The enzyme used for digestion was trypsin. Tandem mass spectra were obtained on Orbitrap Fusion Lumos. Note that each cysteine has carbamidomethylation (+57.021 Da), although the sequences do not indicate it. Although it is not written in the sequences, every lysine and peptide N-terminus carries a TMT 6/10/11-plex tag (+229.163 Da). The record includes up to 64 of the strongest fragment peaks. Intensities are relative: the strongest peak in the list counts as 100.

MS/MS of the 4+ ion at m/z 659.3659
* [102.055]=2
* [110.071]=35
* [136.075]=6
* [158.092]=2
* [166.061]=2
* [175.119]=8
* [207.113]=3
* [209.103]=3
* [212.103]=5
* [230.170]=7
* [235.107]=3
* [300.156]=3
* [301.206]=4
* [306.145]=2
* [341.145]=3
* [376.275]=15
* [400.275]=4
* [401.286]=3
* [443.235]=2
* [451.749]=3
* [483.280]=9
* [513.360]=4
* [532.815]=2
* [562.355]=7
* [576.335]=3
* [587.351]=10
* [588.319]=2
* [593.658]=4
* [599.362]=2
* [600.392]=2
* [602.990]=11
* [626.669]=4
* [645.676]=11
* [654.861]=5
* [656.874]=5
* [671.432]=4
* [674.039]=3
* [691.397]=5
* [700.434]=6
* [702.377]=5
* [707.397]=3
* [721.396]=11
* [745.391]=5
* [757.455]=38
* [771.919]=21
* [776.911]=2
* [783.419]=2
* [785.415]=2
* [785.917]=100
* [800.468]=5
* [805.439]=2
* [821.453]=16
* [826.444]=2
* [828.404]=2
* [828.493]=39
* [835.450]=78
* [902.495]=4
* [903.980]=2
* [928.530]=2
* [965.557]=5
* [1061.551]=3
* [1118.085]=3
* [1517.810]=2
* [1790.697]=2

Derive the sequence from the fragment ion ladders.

The 4+ precursor at m/z 659.3659 corresponds to a neutral mass of 2633.434 Da.

y series, read from the C-terminus, starting from water plus a proton (19.018):
y1 175.119: +156.101 = R
y3 401.286: +226.167 = a mass that would fit L/I + L/I
y(n) 587.351: +186.065 = perhaps W, or A + D, or E + G (order unknown)
y(n) 700.434: +113.083 = L/I
y(n) 757.455: +57.021 = G
y(n) 828.493: +71.038 = A
y(n) 965.557: +137.064 = H
From the final y ion to the whole peptide (MH+): 1668.88 = a gap (residues unknown)

b ions read from the N-terminal end; the starting point is a proton (1.007):
b1 301.206: +300.199 = A with the terminal +229.16
b2 400.275: +99.069 = V
b3 513.360: +113.085 = L/I
b4 600.392: +87.032 = S
b5 671.432: +71.040 = A
b6 800.468: +129.036 = E
b7 928.530: +128.062 = Q

Between the cleavages of b 928.530 and y 965.557, by the precursor mass: 741.36 = a gap (residues unknown)

These steps get as far as AVLSAEQ<741.36>HAGL<186.065><226.167>R, leaving the gaps open. Leu and Ile weigh the same, so both are written L.

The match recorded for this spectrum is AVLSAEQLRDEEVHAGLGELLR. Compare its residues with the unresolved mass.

LRDEEV accounts for the 741.36 gap (calc. 741.366).
GE accounts for the 186.065 gap (calc. 186.064).
LL accounts for the 226.167 gap (calc. 226.168).
Whole peptide: calculated 2633.434 Da, measured 2633.434.

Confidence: 99%
Fragment assignments:
785.917: b12²⁺
835.450: b13²⁺
828.493: y8
757.455: y7
110.071: immonium H
602.990: b14³⁺
645.676: b16³⁺
721.396: b11²⁺
587.351: y5
483.280: y9²⁺
175.119: y1
230.170: intact tag
700.434: y6
654.861: prec-H2O⁴⁺
656.874: b10²⁺
965.557: y9
745.391: b19³⁺
702.377: b18³⁺
800.468: b6
513.360: b3
671.432: b5
626.669: b15³⁺
301.206: b1
400.275: b2
209.103: internal-HA
401.286: y3
300.156: internal-LGE
1061.551: y19²⁺
1118.085: y20²⁺
599.362: b9²⁺
532.815: y10²⁺
776.911: b12-H2O²⁺
158.092: y1-NH3
903.980: b14²⁺
600.392: b4
102.055: immonium E
826.444: b13-H2O²⁺
928.530: b7